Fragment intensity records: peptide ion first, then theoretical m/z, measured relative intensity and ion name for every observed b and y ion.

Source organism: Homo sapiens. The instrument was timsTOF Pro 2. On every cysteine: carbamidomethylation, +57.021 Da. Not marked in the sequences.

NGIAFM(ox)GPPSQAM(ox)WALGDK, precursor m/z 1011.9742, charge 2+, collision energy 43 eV
[285.16, 722] "b3+"
[319.16, 631] "y3+"
[356.19, 999] "b4+"
[432.25, 622] "y4+"
[503.26, 949] "b5+"
[503.28, 595] "y5+"
[650.30, 590] "b6+"
[689.36, 413] "y6+"
[707.32, 427] "b7+"
[836.40, 509] "y7+"
[907.43, 245] "y8+"
[988.46, 500] "b10+"
[1035.49, 649] "y9+"
[1219.58, 281] "y11+"
[1334.59, 295] "b13+"
[1373.65, 336] "y13+"
[1520.69, 554] "y14+"

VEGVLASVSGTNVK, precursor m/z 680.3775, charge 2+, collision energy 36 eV
[229.12, 471] "b2+"
[286.14, 698] "b3+"
[385.21, 684] "b4+"
[461.27, 999] "y4+"
[498.29, 491] "b5+"
[518.29, 450] "y5+"
[569.33, 349] "b6+"
[605.33, 914] "y6+"
[656.36, 633] "b7+"
[704.39, 393] "y7+"
[755.43, 240] "b8+"
[791.43, 799] "y8+"
[862.46, 552] "y9+"
[975.55, 860] "y10+"
[1074.62, 315] "y11+"
[1131.64, 345] "y12+"
[1260.68, 318] "y13+"

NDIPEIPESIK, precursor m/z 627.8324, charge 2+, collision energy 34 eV
[230.08, 406] "b2+"
[343.16, 396] "b3+"
[347.23, 243] "y3+"
[476.27, 163] "y4+"
[569.26, 298] "b5+"
[573.32, 645] "y5+"
[686.41, 288] "y6+"
[815.45, 388] "y7+"
[912.50, 999] "y8+"
[1025.59, 269] "y9+"

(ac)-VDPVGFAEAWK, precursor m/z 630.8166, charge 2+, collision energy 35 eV
[333.19, 999] "y2+"
[354.17, 648] "b3+"
[533.27, 643] "y4+"
[751.38, 531] "y6+"
[808.40, 891] "y7+"
[907.47, 400] "y8+"
[1004.52, 373] "y9+"

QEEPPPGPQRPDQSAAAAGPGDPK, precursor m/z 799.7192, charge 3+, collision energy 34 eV
[244.17, 967] "y2+"
[258.11, 410] "b2+"
[359.19, 615] "y3+"
[387.15, 868] "b3+"
[392.20, 889] "y9++"
[484.20, 662] "b4+"
[570.29, 547] "y6+"
[641.33, 562] "y7+"
[664.82, 915] "b12++"
[712.36, 505] "y8+"
[719.36, 158] "y15++"
[772.36, 631] "b14++"
[783.39, 494] "y16++"
[783.40, 594] "y9+"
[831.91, 626] "y17++"
[854.44, 999] "y10+"
[860.42, 473] "y18++"
[908.95, 552] "y19++"
[957.48, 589] "y20++"
[1006.00, 657] "y21++"
[1069.53, 736] "y12+"
[1070.52, 520] "y22++"
[1077.50, 573] "b22++"
[1135.05, 689] "y23++"

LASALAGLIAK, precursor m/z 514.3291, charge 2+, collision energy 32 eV
[272.16, 227] "b3+"
[331.23, 595] "y3+"
[343.20, 290] "b4+"
[444.32, 268] "y4+"
[501.34, 486] "y5+"
[572.38, 909] "y6+"
[584.34, 271] "b7+"
[685.46, 999] "y7+"
[697.42, 233] "b8+"
[756.50, 414] "y8+"
[843.53, 560] "y9+"
[914.57, 184] "y10+"

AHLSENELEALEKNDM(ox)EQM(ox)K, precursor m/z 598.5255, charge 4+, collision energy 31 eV
[322.19, 317] "b3+"
[326.66, 573] "b6++"
[409.22, 300] "b4+"
[447.72, 443] "b8++"
[528.23, 510] "y8++"
[538.26, 567] "b5+"
[547.76, 443] "b10++"
[592.75, 590] "y9++"
[649.29, 475] "y10++"
[652.30, 579] "b6+"
[684.81, 573] "y11++"
[749.33, 815] "y12++"
[781.35, 999] "b7+"
[789.89, 530] "b14++"
[805.87, 469] "y13++"
[813.31, 248] "y6+"
[894.43, 285] "b8+"
[927.35, 89] "y7+"
[1023.47, 386] "b9+"
[1094.51, 297] "b10+"
[1184.49, 81] "y9+"

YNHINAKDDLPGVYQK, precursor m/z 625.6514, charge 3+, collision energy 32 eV
[415.17, 891] "b3+"
[438.23, 999] "y3+"
[536.25, 554] "b9++"
[669.83, 458] "b12++"
[674.35, 408] "y12++"
[691.38, 470] "y6+"
[719.36, 470] "b13++"
[730.89, 308] "y13++"
[919.49, 333] "y8+"
[1034.52, 433] "y9+"

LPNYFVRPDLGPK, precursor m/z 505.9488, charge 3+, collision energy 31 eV
[244.17, 470] "y2+"
[301.19, 552] "y3+"
[414.27, 366] "y4+"
[441.26, 633] "y8++"
[596.33, 656] "y10++"
[653.35, 714] "y11++"
[701.88, 999] "y12++"
[782.45, 439] "y7+"

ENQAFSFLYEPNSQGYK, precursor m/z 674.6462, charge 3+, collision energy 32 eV
[367.20, 291] "y3+"
[372.15, 498] "b3+"
[397.20, 999] "y7++"
[495.26, 574] "y4+"
[543.25, 449] "y9++"
[582.29, 282] "y5+"
[590.26, 396] "b5+"
[599.79, 114] "y10++"
[677.29, 350] "b6+"
[696.33, 425] "y6+"
[793.38, 798] "y7+"
[824.36, 463] "b7+"
[922.43, 291] "y8+"
[937.44, 387] "b8+"
[1085.49, 242] "y9+"
[1198.57, 352] "y10+"

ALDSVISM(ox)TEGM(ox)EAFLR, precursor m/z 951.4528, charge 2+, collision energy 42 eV
[288.20, 546] "y2+"
[300.16, 541] "b3+"
[387.19, 403] "b4+"
[486.26, 878] "b5+"
[599.34, 800] "b6+"
[635.35, 613] "y5+"
[686.37, 999] "b7+"
[839.41, 767] "y7+"
[968.45, 491] "y8+"
[1069.50, 546] "y9+"
[1216.53, 331] "y10+"
[1267.55, 861] "b12+"
[1303.57, 171] "y11+"